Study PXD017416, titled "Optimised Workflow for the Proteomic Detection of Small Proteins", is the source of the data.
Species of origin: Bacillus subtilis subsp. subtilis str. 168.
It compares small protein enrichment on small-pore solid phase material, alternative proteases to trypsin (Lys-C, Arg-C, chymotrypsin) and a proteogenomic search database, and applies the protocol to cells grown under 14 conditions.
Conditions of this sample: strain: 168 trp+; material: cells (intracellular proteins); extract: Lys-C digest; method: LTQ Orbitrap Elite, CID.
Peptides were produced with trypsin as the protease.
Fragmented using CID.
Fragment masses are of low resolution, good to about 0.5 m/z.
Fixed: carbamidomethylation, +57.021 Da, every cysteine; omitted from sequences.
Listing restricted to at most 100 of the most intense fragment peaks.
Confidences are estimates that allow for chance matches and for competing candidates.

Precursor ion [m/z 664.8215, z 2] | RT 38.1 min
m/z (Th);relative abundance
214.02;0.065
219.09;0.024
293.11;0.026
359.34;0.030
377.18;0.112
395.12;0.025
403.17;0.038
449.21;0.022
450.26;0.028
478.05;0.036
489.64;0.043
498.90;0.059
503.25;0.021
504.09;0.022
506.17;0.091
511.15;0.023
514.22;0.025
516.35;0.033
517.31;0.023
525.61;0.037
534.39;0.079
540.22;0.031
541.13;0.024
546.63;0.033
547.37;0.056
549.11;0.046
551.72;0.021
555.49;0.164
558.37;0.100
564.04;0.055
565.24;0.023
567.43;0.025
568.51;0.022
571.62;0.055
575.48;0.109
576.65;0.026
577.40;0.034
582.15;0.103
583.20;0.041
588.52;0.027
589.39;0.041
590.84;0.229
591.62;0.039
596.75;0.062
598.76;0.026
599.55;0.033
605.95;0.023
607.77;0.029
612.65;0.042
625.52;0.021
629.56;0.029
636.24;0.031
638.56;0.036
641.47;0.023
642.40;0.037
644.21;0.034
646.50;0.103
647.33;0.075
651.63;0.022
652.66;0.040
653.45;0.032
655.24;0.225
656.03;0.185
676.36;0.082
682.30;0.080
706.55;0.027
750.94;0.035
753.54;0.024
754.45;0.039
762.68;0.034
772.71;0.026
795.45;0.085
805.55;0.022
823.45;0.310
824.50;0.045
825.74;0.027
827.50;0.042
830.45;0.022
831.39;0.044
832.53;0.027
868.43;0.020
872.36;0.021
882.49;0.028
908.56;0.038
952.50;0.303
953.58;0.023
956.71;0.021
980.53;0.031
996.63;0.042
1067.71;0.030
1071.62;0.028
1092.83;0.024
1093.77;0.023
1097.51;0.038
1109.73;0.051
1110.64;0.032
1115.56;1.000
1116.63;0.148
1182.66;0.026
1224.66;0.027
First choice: NVYEFTDELAK
Confidence in the match: 99%
Alternative assignments: none
PTMs: none; Calculated monoisotopic mass: 1327.6296 Da; Mass error: -0.9 ppm; Bonds covered: 5 of 10; Protein: Protein hit (hit, O07513); Precursor neutral mass: 1327.628 Da; Termini: one end was not made by the enzyme; Residues whose order the peaks leave open: N1-V2, D7-K11
Identified fragments: 377.18 b3, 506.17 b4, 558.37 y9++ or y5-NH3, 575.48 y5, 576.65 y5 M+1, 636.24 b5-NH3, 676.36 y6, 754.45 b6, 823.45 y7, 824.50 y7 M+1, 952.50 y8, 953.58 y8 M+1, 1097.51 y9-H2O, 1115.56 y9, 1116.63 y9 M+1